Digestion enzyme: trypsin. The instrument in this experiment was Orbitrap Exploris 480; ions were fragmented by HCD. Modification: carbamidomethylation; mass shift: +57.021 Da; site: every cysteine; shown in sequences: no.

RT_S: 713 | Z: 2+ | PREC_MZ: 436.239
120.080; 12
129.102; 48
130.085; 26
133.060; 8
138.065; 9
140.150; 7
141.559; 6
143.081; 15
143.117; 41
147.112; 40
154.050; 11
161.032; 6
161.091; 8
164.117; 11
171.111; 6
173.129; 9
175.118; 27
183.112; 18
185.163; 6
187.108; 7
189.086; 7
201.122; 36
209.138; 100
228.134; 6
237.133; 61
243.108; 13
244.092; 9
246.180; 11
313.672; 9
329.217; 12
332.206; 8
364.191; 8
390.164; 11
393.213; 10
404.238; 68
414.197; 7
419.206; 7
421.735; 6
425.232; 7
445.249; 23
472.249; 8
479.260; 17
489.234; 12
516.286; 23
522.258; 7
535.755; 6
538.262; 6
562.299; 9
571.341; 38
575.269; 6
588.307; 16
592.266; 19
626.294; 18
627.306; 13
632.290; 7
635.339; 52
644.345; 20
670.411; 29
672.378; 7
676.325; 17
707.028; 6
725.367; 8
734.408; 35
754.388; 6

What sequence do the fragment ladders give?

Since the precursor at m/z 436.239 has charge 2+, its neutral mass is 870.463 Da.

The y-ion series, read from the C-terminus, with a start of 19.018 (water plus a proton):
y1 147.112: +128.094 = K
y2 246.180: +99.068 = V
y3 393.213: +147.033 = M(+15.99)
y4 522.258: +129.045 = E
y5 635.339: +113.081 = L/I
y6 734.408: +99.069 = V
Spacing between the final y ion and MH+: 137.06 = H

b fragments, read from the N-terminus, starting with one proton (1.007):
b2 237.133: +236.126 = a gap (could be H + V, in either order)
b4 479.260: +242.127 = a gap (could be E + L/I, or K + N, in either order)
b5 626.294: +147.034 = M(+15.99)
b6 725.367: +99.073 = V
The gap from the last b ion to the whole peptide (MH+, less water) is 128.09, which corresponds to K

The peptide comes out as HVLEM[+15.9949]VK, calculated mass 870.463 Da. The ladders do not distinguish L from I.

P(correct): 99%
Explained peaks: 147.112 is y1+ | 246.180 is y2+ | 393.213 is y3+ | 522.258 is y4+ | 635.339 is y5+ | 734.408 is y6+ | 237.133 is b2+ | 479.260 is b4+ | 626.294 is b5+ | 725.367 is b6+ | 129.102 is y1-H2O+ | 130.085 is y1-NH3+ | 329.217 is y3-CH4SO+ | 571.341 is y5-CH4SO+ | 670.411 is y6-CH4SO+ | 332.206 is b3-H2O+ | 562.299 is b5-CH4SO+ | 209.138 is a2+ | 404.238 is p-CH4SO++ | 390.164 is internal LEM[+15.9949] | 489.234 is internal VLEM[+15.9949]